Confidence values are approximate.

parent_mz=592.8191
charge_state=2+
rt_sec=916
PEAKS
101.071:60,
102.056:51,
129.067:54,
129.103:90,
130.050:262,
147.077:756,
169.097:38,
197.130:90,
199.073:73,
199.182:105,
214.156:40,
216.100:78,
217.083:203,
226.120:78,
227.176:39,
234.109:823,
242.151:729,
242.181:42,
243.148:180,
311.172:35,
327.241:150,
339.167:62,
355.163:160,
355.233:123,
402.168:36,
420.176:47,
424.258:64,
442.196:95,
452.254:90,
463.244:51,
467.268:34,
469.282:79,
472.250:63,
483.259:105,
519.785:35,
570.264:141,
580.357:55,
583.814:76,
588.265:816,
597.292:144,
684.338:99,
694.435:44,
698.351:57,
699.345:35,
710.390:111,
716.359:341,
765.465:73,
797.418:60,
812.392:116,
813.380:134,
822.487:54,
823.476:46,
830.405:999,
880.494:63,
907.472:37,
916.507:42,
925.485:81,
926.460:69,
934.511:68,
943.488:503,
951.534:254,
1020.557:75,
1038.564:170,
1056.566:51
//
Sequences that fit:
1) AGLLNKPAGESQ | 99%
Modifications: none; Formula: C50H85N15O18; Calculated mass: 1183.6197 Da; Bonds covered: 10 of 11; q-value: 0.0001; From protein: Small ribosomal subunit protein bS16 (rpsP, A0A1M6KU97)
Annotated peaks: y1 = 147.077, y2 = 234.109, y4 = 420.176, y6 = 588.265, y7 = 716.359, y8 = 830.405, y9 = 943.488, y9²⁺ = 472.250, y10 = 1056.566, b2 = 129.067, b3 = 242.151, b4 = 355.233, b5 = 469.282, b7 = 694.435, b8 = 765.465, b9 = 822.487, b10 = 951.534, b11 = 1038.564, b11²⁺ = 519.785, y1-NH3 = 130.050, y2-H2O = 216.100, y2-NH3 = 217.083, y4-H2O = 402.168, y7-H2O = 698.351, y8-H2O = 812.392, y8-NH3 = 813.380, y9-H2O = 925.485, y9-NH3 = 926.460, y9-H2O²⁺ = 463.244, b5-NH3 = 452.254, b10-NH3 = 934.511, b10-H2O²⁺ = 467.268, b11-H2O = 1020.557, a2 = 101.071, a3 = 214.156, a4 = 327.241, precursor-H2O²⁺ = 583.814, internal PA = 169.097, internal LL-CO = 199.182, internal PAG = 226.120, internal LL = 227.176, internal NK = 243.148, internal PAGE = 355.163, internal PAGES = 442.196, immonium E = 102.056

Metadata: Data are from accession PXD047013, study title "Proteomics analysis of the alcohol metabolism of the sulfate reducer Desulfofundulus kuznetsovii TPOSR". The sample comes from Desulfofundulus sp. TPOSR. The sample: strain: TPOSR (DSM 110707); genome: GCF_011393055.1; material: cells; treatment: lactate (20 mM) as electron donor; time: mid-exponential phase. The proteins underwent trypsin digestion. The spectra come from Orbitrap Exploris 480, and fragmentation was by HCD.